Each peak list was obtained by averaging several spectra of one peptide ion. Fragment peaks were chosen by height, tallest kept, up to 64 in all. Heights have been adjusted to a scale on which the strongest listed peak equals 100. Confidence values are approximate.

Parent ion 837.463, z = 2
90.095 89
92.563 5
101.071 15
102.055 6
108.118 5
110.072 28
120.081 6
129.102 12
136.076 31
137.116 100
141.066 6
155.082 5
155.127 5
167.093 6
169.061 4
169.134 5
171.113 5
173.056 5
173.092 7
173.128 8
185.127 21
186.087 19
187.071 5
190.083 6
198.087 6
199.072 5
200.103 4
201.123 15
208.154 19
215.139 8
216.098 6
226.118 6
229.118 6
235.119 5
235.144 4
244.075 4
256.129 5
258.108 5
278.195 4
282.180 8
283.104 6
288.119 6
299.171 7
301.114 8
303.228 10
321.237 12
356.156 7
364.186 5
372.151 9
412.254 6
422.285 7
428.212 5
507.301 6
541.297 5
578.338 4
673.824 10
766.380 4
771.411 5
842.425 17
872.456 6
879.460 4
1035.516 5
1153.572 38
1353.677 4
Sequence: AK[+8.0142]ITVPVDATEEQVR[+10.0083] (prob. 0.99)
PTMs: a heavy SILAC label on K2 and a heavy SILAC label on R15 | Monoisotopic mass: 1672.9115 Da | Cleavages seen: 8 of 14 | Source protein: Leucine--tRNA ligase (leuS, P07813) | Location: 812-826 | Organism: Escherichia coli
Marked peaks:
mz,ion
101.07,imm. Q
102.06,imm. E
185.13,y1
208.15,b2
288.12,internal-DAT
303.23,b3-18
321.24,b3
412.25,y3
422.29,b4
541.30,y4
842.43,y7
1153.57,y10
1353.68,y12

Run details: Sampled organism(s): Escherichia coli. The spectra were recorded with HCD fragmentation.